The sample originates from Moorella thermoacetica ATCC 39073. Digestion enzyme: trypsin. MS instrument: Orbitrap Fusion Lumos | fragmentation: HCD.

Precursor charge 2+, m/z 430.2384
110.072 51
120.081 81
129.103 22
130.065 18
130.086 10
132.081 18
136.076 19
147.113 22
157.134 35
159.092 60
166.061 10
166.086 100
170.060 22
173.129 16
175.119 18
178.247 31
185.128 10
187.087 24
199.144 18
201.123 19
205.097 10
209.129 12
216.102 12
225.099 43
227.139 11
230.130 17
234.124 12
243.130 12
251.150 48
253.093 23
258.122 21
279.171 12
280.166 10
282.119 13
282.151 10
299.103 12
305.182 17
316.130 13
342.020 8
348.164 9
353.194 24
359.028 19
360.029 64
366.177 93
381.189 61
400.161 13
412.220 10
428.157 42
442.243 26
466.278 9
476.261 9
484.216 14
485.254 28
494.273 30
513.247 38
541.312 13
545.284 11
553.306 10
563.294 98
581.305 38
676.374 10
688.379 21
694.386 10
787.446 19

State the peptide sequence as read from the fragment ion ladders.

At charge 2+, a precursor m/z of 430.2384 gives a neutral mass of 858.462 Da.

Reading from the N-terminal end, the b series starts at a proton (1.007):
b2 225.099: +224.092 = a gap, perhaps H + S
b3 282.119: +57.020 = G
b4 381.189: +99.070 = V
b5 494.273: +113.084 = L/I
b6 581.305: +87.032 = S
b7 694.386: +113.081 = L/I
Taking water and the last b ion from MH+ leaves 147.07 = F

The steps fix (224.092 Da)GVLSLF, where a mass stands for residues that they leave open. Any L could be I.

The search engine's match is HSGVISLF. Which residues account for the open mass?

The gap of 224.092 is HS, calculated 224.091.
Whole peptide: calculated 858.460 Da, measured 858.462.

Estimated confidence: 0.99
Ions assigned:
166.086  y(1)
279.171  y(2)
225.099  b(2)
282.119  b(3)
381.189  b(4)
494.273  b(5)
581.305  b(6)
694.386  b(7)
476.261  b(5)-H2O
563.294  b(6)-H2O
282.151  b(6)-H2O²⁺
676.374  b(7)-H2O
353.194  a(4)
466.278  a(5)
553.306  a(6)
110.072  imm. H
120.081  imm. F